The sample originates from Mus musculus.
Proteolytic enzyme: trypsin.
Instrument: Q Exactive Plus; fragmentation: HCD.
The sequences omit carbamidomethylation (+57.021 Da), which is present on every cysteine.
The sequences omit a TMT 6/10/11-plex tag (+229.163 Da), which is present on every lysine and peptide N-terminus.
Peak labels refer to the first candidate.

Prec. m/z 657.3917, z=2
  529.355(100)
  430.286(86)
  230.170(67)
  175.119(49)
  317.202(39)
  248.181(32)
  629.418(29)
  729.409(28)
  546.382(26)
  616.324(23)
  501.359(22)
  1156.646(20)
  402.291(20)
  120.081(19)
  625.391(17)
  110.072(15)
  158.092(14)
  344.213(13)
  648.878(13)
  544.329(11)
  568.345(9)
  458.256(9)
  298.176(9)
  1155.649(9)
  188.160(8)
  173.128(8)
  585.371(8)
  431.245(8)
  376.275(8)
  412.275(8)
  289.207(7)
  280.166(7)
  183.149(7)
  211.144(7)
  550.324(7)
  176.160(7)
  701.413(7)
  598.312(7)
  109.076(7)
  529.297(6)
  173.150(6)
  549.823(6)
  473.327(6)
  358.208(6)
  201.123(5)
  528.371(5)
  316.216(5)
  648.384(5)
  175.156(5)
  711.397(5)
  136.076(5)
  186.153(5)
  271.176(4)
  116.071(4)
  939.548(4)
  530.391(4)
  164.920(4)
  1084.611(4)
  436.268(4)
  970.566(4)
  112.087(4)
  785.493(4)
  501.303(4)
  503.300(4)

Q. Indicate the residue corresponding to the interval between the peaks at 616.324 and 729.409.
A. Subtraction gives 113.085, which matches the residue mass of leucine or isoleucine (L/I) (113.084).

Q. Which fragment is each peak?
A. whole tag 230.170, y1 175.119, b5 729.409, b4 616.324, y1-NH3 158.092, b1 344.213, prec-NH3(2+) 648.878, y5-NH3 568.345, b2 458.256, internal SLP 298.176, y5 585.371, internal SLP-H2O 280.166, a5 701.413, b4-H2O 598.312, b3 529.297, y3-NH3 358.208, a1 316.216, prec-H2O(2+) 648.384, b5-H2O 711.397, y2-NH3 271.176, b7 939.548, y9 970.566, imm(R-NH3) 112.087, y7 785.493, a3 501.303

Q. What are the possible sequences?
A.
1. NNASLPLSLR [very likely, 90%]

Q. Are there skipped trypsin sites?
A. None present.